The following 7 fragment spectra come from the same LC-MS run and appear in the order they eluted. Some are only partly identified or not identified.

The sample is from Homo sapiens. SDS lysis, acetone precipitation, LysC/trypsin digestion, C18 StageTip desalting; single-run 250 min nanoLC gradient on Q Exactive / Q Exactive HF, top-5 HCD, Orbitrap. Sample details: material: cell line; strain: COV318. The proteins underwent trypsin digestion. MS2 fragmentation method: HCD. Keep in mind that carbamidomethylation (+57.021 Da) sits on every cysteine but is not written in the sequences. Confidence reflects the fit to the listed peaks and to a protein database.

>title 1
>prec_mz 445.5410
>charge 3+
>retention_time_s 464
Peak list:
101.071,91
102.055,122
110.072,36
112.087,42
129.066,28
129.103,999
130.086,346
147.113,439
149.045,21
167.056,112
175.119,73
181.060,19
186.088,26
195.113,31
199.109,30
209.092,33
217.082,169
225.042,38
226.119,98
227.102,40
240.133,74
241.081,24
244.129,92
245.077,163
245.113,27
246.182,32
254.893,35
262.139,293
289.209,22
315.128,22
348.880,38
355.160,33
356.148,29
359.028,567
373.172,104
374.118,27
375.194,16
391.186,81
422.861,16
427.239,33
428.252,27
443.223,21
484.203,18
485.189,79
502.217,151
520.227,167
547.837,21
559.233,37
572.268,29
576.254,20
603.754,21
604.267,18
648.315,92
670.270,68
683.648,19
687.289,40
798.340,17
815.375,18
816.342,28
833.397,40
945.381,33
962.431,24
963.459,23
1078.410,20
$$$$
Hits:
  KDEEGQKEEDK - high
Explained peaks: 101.07 -> imm. Q; 102.06 -> imm. E; 129.10 -> y1-H2O; 130.09 -> y1-NH3; 147.11 -> y1; 186.09 -> int. GQ; 217.08 -> int. DE-CO; 226.12 -> b2-H2O; 227.10 -> b2-NH3; 244.13 -> b2; 245.08 -> int. DE; 245.11 -> y2-NH3; 262.14 -> y2; 315.13 -> int. EGQ; 355.16 -> b3-H2O; 356.15 -> b3-NH3; 373.17 -> b3; 374.12 -> int. DEE; 391.19 -> y3; 443.22 -> int. EGQK; 484.20 -> b4-H2O; 485.19 -> b4-NH3; 502.22 -> b4; 520.23 -> y4; 559.23 -> b5; 603.75 -> y10²⁺; 648.32 -> y5; 670.27 -> b6-NH3; 687.29 -> b6; 815.38 -> b7; 833.40 -> y7; 962.43 -> y8

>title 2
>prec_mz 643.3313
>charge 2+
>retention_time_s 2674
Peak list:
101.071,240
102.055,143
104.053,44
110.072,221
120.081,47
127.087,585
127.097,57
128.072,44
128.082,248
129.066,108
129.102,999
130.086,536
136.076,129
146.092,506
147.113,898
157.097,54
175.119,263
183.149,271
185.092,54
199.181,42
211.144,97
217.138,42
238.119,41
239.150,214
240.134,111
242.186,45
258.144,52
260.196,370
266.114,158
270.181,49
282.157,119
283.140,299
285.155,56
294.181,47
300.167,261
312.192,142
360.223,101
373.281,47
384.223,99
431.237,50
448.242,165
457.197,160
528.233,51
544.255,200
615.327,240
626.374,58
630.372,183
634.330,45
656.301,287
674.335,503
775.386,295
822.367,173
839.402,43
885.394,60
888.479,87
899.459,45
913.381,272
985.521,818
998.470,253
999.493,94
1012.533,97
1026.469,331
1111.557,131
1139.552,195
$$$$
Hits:
  (carb)-QKPITPETAEK as its M+1 isotope - fairly high
Explained peaks: 101.07 -> imm. Q; 102.06 -> imm. E; 129.10 -> y1-H2O; 130.09 -> y1-NH3; 147.11 -> y1; 258.14 -> y2-H2O; 282.16 -> b2-H2O; 283.14 -> b2-NH3; 294.18 -> int. PIT-H2O; 300.17 -> b2; 312.19 -> int. PIT; 448.24 -> y4; 528.23 -> int. PETAE; 634.33 -> precursor-NH3²⁺; 674.34 -> y6; 775.39 -> y7; 888.48 -> y8; 985.52 -> y9

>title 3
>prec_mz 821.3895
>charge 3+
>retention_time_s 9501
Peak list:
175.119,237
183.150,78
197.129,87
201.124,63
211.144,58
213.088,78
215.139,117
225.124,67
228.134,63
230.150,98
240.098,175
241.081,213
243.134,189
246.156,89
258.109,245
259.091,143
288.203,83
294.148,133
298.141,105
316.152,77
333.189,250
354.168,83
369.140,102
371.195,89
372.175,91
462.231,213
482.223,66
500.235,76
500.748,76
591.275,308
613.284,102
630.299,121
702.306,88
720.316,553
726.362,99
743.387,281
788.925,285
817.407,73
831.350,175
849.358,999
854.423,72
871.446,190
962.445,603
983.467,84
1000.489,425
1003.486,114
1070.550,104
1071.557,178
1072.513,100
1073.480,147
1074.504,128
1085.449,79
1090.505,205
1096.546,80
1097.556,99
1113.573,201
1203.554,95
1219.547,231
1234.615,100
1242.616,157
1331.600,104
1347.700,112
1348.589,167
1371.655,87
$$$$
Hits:
  KMQQNIQELEEQLEEEESAR as its M+1 isotope - fairly high
Explained peaks: 175.12 -> y1; 215.14 -> int. EL-CO; 225.12 -> int. EL-H2O; 228.13 -> int. NI; 240.10 -> int. QE-H2O; 241.08 -> int. EE-H2O; 243.13 -> int. EL; 246.16 -> y2; 258.11 -> int. QE; 259.09 -> int. EE; 333.19 -> y3; 354.17 -> int. ELE-H2O; 371.20 -> int. IQE; 372.18 -> int. ELE; 462.23 -> y4; 500.24 -> int. QELE; 500.75 -> b8²⁺; 591.28 -> y5; 630.30 -> b5; 702.31 -> y6-H2O; 720.32 -> y6; 726.36 -> b6-NH3; 743.39 -> b6; 831.35 -> y7-H2O; 849.36 -> y7; 854.42 -> b7-NH3; 871.45 -> b7; 962.45 -> y8; 983.47 -> b8-NH3; 1000.49 -> b8; 1073.48 -> y9-NH3; 1090.51 -> y9; 1096.55 -> b9-NH3; 1097.56 -> b9-NH3+i; 1113.57 -> b9; 1219.55 -> y10; 1242.62 -> b10; 1348.59 -> y11; 1371.66 -> b11

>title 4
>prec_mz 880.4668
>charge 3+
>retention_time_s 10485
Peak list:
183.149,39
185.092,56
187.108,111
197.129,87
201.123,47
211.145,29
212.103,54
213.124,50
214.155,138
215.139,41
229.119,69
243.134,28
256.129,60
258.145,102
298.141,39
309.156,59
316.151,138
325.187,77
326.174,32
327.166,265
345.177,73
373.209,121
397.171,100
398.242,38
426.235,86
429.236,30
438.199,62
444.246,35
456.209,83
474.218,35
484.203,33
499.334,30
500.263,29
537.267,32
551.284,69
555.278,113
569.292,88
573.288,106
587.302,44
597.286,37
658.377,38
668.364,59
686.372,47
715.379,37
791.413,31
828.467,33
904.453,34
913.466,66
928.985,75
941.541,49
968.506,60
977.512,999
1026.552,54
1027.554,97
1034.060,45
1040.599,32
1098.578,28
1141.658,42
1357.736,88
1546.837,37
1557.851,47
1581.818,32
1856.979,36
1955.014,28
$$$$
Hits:
  TGVSVEIPPSDSISETVILRGEPEK - high
Explained peaks: 183.15 -> int. IP-CO; 185.09 -> int. PS; 187.11 -> y3²⁺; 201.12 -> int. SI; 211.15 -> int. IP; 215.14 -> int. EI-CO; 229.12 -> int. VE; 243.13 -> int. EI; 258.15 -> b3; 298.14 -> int. SVE-H2O; 316.15 -> int. SVE; 327.17 -> b4-H2O; 345.18 -> b4; 373.21 -> y3; 397.17 -> int. PPSD; 426.24 -> b5-H2O; 429.24 -> int. SVEI; 444.25 -> b5; 484.20 -> int. PPSDS; 555.28 -> b6-H2O; 573.29 -> b6; 597.29 -> int. PPSDSI; 658.38 -> a7; 668.36 -> b7-H2O; 686.37 -> b7; 715.38 -> y6; 928.99 -> y17²⁺; 941.54 -> y8; 968.51 -> y18-H2O²⁺; 977.51 -> y18²⁺; 1034.06 -> y19²⁺; 1098.58 -> y20²⁺; 1141.66 -> y10; 1357.74 -> y12; 1557.85 -> y14; 1856.98 -> y17

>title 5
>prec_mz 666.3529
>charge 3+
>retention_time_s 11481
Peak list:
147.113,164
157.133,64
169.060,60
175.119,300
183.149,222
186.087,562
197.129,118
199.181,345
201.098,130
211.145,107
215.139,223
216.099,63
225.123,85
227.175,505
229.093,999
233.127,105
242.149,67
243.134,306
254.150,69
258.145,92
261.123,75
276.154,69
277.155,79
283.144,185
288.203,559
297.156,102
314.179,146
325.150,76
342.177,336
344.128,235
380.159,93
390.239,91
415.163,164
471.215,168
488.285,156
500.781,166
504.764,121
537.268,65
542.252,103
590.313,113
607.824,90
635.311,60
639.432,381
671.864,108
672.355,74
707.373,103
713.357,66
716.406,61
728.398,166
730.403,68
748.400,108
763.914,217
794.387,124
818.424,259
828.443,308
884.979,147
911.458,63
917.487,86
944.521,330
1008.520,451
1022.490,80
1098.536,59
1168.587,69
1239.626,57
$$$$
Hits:
  (carb)-GQLEALQVDGGRLEAELR - high
Explained peaks: 175.12 -> y1; 201.10 -> a2; 229.09 -> b2; 288.20 -> y2; 314.18 -> a3; 325.15 -> b3-NH3; 342.18 -> b3; 471.22 -> b4; 488.29 -> y4; 500.78 -> y9²⁺; 542.25 -> b5; 607.82 -> y11²⁺; 671.86 -> y12²⁺; 728.40 -> y13²⁺; 730.40 -> y6; 763.91 -> y14²⁺; 828.44 -> y15²⁺; 884.98 -> y16²⁺; 1098.54 -> y10-NH3

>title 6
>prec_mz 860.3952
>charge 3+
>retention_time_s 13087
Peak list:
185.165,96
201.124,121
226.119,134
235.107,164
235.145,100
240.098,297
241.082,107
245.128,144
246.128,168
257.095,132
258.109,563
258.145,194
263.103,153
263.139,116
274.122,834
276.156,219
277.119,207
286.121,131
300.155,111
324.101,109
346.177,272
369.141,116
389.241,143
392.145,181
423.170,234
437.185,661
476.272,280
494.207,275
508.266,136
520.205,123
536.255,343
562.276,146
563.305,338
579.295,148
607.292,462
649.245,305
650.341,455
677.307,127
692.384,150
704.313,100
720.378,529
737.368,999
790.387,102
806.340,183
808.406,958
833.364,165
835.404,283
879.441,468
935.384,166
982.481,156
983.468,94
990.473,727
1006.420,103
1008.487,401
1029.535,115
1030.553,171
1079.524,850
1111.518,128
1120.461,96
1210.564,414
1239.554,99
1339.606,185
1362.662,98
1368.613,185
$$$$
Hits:
  LCYVALDFEQEMATVASSSSLEK as its M+1 isotope - medium
  LCYVALDFEQ(deam)EMATVASSSSLEK - very low
Either deamidation, or the instrument picked a heavier isotope.
Explained peaks, assuming the first: 201.12 -> int. TV; 235.11 -> int. DF-CO; 235.15 -> int. YV-CO; 240.10 -> int. EQ-H2O; 246.13 -> a2; 258.11 -> int. EQ; 258.15 -> y2-H2O; 263.10 -> int. DF; 263.14 -> int. YV; 274.12 -> b2; 276.16 -> y2; 277.12 -> int. FE; 300.16 -> int. ALD; 324.10 -> int. CY; 389.24 -> y3; 392.15 -> int. DFE; 423.17 -> int. CYV; 437.19 -> b3; 476.27 -> y4; 494.21 -> int. CYVA; 520.21 -> int. DFEQ; 536.26 -> b4; 563.31 -> y5; 579.30 -> a5; 607.29 -> b5; 650.34 -> y6; 692.38 -> a6; 720.38 -> b6; 737.37 -> y7; 790.39 -> y8-H2O; 808.41 -> y8; 835.40 -> b7; 982.48 -> b8; 1111.52 -> b9; 1368.61 -> b11

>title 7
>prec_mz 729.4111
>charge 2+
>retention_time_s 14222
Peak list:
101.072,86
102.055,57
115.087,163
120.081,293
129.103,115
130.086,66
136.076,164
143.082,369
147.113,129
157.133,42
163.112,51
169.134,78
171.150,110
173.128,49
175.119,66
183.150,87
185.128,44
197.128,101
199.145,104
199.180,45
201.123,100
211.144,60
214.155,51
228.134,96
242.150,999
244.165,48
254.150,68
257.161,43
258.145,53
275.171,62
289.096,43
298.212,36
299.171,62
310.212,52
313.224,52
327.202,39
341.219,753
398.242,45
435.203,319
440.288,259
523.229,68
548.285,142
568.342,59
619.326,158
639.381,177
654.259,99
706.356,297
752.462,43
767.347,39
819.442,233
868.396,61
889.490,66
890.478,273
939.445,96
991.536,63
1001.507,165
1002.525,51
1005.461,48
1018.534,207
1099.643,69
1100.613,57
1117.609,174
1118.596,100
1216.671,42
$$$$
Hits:
  (carb)-VVVVQAISALCQK - high
Explained peaks: 101.07 -> imm. Q; 115.09 -> a1; 129.10 -> y1-H2O; 130.09 -> y1-NH3; 143.08 -> b1; 147.11 -> y1; 157.13 -> int. AI-CO; 171.15 -> int. VV-CO; 173.13 -> int. IS-CO; 185.13 -> int. AI; 199.15 -> int. VV; 201.12 -> int. IS; 214.16 -> a2; 228.13 -> int. VQ; 242.15 -> b2; 257.16 -> y2-H2O; 258.15 -> y2-NH3; 275.17 -> y2; 289.10 -> int. CQ; 298.21 -> int. VVV; 299.17 -> int. VQA; 313.22 -> a3; 327.20 -> int. VVQ; 341.22 -> b3; 398.24 -> int. VVQA; 435.20 -> y3; 440.29 -> b4; 548.29 -> y4; 568.34 -> b5; 619.33 -> y5; 639.38 -> b6; 706.36 -> y6; 752.46 -> b7; 819.44 -> y7; 890.48 -> y8; 1001.51 -> y9-NH3; 1018.53 -> y9; 1117.61 -> y10; 1216.67 -> y11